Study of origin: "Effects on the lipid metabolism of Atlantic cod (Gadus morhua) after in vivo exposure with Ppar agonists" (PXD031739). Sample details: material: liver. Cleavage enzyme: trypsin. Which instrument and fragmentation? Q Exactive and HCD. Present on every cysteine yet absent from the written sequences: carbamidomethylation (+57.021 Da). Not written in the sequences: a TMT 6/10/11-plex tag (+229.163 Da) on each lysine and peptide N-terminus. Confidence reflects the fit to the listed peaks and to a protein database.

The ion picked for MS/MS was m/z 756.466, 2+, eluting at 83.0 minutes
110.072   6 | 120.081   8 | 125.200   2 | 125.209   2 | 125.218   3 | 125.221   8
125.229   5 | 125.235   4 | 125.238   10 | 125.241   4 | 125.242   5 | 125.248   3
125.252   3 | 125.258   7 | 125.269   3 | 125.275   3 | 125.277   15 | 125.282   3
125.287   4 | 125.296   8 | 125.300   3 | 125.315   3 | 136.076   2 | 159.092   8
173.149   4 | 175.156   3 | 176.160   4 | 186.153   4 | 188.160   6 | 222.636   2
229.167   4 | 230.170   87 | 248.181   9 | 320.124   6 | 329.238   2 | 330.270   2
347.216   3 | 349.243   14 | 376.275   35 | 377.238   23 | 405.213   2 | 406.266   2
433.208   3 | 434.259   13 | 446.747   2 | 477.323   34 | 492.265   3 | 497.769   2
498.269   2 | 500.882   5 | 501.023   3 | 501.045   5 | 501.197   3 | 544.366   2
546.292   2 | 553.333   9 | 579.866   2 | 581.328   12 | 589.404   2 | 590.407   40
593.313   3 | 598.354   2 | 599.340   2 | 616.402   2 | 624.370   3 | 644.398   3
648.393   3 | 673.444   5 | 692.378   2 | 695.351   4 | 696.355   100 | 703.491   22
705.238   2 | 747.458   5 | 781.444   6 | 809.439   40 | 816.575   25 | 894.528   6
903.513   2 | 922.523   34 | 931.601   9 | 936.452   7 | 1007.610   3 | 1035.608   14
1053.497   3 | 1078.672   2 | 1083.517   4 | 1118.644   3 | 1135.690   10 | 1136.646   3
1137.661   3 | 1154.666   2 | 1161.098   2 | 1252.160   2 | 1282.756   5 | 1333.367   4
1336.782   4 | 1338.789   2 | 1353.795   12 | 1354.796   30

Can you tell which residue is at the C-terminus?
Lysine, i.e. K.

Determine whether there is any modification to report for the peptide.
The answer is no.

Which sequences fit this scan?
FGFDIILTK 0.99

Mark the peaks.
[(696.355, "b4"), (230.170, "tag ion"), (809.439, "b5"), (590.407, "y3"), (376.275, "y1"), (477.323, "y2"), (922.523, "b6"), (816.575, "y5"), (377.238, "b1"), (703.491, "y4"), (349.243, "a1"), (1035.608, "b7"), (434.259, "b2"), (581.328, "b3"), (1135.690, "y8"), (931.601, "y6"), (553.333, "a3"), (120.081, "imm(F)"), (894.528, "a6"), (781.444, "a5"), (320.124, "int GFD"), (747.458, "precursor-H2O 2+"), (433.208, "int GFDI"), (1118.644, "b8-H2O"), (1007.610, "a7"), (1136.646, "b8"), (1078.672, "y7"), (406.266, "a2")]

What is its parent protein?
phosphoethanolamine N-methyltransferase (A0A8C5AUM0), residues 227 to 235; the same sequence is also encoded elsewhere (other genes: 4).

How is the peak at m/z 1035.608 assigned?
For m/z 1035.608, the assignment is b7: the first 7 residues (FGFDIIL), charge 1+.